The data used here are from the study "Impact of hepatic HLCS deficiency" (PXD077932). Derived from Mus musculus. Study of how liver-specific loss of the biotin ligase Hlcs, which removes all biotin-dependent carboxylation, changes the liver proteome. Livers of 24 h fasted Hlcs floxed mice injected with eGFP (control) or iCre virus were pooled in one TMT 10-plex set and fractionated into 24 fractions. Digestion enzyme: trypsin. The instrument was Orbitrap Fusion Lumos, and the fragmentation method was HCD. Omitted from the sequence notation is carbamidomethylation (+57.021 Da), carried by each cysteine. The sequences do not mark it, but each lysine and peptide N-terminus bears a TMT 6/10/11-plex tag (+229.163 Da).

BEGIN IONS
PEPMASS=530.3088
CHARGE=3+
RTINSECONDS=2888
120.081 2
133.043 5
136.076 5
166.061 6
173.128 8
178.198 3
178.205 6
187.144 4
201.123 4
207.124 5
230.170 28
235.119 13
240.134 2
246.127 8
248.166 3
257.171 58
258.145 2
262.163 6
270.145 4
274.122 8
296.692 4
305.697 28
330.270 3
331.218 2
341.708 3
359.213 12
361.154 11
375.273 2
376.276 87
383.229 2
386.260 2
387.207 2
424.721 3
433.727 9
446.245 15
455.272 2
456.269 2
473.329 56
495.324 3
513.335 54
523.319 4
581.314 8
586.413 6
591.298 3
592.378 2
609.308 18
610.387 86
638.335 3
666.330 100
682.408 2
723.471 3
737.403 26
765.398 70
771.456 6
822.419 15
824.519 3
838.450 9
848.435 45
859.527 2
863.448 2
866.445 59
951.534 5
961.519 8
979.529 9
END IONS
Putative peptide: ESYGVTLPHK (99%)
Monoisotopic mass: 1587.9026 Da
Precursor mass error: +1.2 ppm
Bonds covered: 9 of 9
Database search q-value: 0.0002
Source protein: OCIA domain-containing protein 1 (Ociad1, Q9CRD0)
Protein positions: 210-219
Protein's organism: Mus musculus
Precursor neutral mass: 1587.905 Da
Explained peaks:
136.076,Y immonium
173.128,int(VT-CO)
201.123,int(VT)
207.124,int(PH-CO)
230.170,tag ion
235.119,int(PH)
240.134,int(GVT-H2O)
257.171,y2^2
258.145,int(GVT)
305.697,y3^2
331.218,a1
359.213,b1
376.276,y1
446.245,b2
495.324,y2-H2O
513.335,y2
581.314,a3
591.298,b3-H2O
592.378,y3-H2O
609.308,b3
610.387,y3
638.335,a4
666.330,b4
723.471,y4
737.403,a5
765.398,b5
824.519,y5
838.450,a6
848.435,b6-H2O
866.445,b6
951.534,a7
961.519,b7-H2O
979.529,b7